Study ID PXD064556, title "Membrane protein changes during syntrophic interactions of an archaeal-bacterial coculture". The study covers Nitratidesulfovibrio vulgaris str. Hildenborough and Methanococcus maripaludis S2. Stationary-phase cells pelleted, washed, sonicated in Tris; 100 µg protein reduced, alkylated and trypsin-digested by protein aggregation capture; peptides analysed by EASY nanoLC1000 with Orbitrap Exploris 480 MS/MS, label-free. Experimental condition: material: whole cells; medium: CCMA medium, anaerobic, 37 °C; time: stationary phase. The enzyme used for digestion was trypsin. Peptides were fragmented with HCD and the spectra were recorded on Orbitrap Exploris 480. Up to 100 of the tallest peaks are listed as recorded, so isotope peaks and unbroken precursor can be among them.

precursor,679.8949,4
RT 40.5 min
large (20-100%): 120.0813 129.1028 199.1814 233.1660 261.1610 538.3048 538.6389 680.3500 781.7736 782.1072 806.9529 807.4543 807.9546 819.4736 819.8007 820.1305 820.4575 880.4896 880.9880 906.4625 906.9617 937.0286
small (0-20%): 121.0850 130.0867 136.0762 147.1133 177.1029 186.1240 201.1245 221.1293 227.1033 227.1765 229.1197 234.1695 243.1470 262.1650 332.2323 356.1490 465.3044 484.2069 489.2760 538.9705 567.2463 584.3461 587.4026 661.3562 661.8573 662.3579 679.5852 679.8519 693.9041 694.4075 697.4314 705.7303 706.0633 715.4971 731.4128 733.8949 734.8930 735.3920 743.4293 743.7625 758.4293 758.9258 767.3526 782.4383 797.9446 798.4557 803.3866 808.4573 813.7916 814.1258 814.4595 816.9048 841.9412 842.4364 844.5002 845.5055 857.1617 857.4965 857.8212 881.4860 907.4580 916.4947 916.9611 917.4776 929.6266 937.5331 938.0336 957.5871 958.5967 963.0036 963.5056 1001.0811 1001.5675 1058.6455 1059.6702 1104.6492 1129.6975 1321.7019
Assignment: FLIDINKLFPEEQAETLKAAIGKK
ID confidence: 0.50
Could also be: FLIDINKLFPEEQAETIKAAIGKK, probability 0.50
The sequence fits with Ile and with Leu.
Measured neutral mass: 2715.550 Da
Explained peaks under the best match: immonium F (120.0813) | immonium F isotope (121.0850) | y1-H2O (129.1028) | y1-NH3 (130.0867) | y1 (147.1133) | internal-GK (186.1240) | internal-LI-CO (199.1814) | internal-ID-CO (201.1245) | internal-PE (227.1033) | internal-LI (227.1765) | internal-ID (229.1197) | a2 (233.1660) | a2 isotope (234.1695) | b2-H2O (243.1470) | b2 (261.1610) | b2 isotope (262.1650) | y3 (332.2323) | internal-PEE (356.1490) | y9^2+ (465.3044) | internal-PEEQ (484.2069) | b4 (489.2760) | y15^3+ (538.3048) | y15^3+ isotope (538.6389) | y15^3+ 2nd isotope (538.9705) | b5-H2O (584.3461) | y13^2+ (693.9041) | y13^2+ isotope (694.4075) | y19^3+ (705.7303) | y19^3+ isotope (706.0633) | y7 (715.4971) | y20^3+ (743.4293) | y20^3+ isotope (743.7625) | y14^2+ (758.4293) | y14^2+ isotope (758.9258) | y21^3+ (781.7736) | y21^3+ isotope (782.1072) | y21^3+ 2nd isotope (782.4383) | y15-H2O^2+ (797.9446) | y15^2+ (806.9529) | y15^2+ isotope (807.4543) | y15^2+ 2nd isotope (807.9546) | y15^2+ 3rd isotope (808.4573) | y22^3+ (819.4736) | y22^3+ isotope (819.8007) | y22^3+ 2nd isotope (820.1305) | y22^3+ 3rd isotope (820.4575) | b7 (844.5002) | b7 isotope (845.5055) | y23^3+ (857.1617) | y23^3+ isotope (857.4965) | y16^2+ (880.4896) | y16^2+ isotope (880.9880) | y16^2+ 2nd isotope (881.4860) | y9 (929.6266) | y17^2+ (937.0286) | y17^2+ isotope (937.5331) | y17^2+ 2nd isotope (938.0336) | b8 (957.5871) | b8 isotope (958.5967) | y18^2+ (1001.0811) | y10 (1058.6455) | b9 (1104.6492) | y11 (1129.6975)